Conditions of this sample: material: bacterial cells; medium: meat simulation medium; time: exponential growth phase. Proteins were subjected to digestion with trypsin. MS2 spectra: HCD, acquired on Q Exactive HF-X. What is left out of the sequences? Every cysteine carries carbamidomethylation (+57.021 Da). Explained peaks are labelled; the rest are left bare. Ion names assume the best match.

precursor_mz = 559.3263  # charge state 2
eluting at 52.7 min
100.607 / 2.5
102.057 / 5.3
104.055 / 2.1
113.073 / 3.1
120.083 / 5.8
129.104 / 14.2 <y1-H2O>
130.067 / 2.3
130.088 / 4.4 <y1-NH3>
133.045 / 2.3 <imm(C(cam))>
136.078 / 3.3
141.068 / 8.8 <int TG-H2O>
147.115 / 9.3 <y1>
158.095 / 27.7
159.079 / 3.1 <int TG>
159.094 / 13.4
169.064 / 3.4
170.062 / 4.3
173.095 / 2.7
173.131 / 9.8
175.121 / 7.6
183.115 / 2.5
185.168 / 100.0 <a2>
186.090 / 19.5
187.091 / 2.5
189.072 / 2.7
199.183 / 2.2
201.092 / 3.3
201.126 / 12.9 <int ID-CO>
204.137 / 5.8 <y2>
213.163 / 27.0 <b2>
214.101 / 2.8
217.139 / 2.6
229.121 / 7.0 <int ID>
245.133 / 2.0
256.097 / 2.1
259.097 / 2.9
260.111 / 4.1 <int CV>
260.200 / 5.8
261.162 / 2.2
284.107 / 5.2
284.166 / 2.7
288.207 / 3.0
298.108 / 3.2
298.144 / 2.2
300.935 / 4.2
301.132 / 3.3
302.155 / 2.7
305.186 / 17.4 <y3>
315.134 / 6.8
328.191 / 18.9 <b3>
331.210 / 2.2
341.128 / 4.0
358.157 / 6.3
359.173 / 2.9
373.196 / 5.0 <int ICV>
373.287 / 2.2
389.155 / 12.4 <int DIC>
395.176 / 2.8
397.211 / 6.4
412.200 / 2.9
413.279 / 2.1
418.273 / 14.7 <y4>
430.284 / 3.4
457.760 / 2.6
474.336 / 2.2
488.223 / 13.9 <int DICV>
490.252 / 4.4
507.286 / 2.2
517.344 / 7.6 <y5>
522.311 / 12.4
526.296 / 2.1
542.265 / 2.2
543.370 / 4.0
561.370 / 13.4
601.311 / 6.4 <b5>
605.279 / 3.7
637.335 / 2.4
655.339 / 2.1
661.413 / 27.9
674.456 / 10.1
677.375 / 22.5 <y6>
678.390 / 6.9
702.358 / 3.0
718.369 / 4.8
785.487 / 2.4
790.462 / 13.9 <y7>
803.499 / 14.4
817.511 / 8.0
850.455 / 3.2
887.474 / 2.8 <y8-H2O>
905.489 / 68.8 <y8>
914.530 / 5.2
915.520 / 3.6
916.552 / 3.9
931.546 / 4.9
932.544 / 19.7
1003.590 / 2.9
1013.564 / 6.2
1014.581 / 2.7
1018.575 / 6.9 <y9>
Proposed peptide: VIDICVLTGK
Match confidence: high
Close rivals: none in contention
Mods: only the fixed ones
Elemental formula: C49H88N12O15S
Precursor mass error: +15.0 ppm
Matched intensity: 51%
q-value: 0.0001
Neutral mass: 1116.638 Da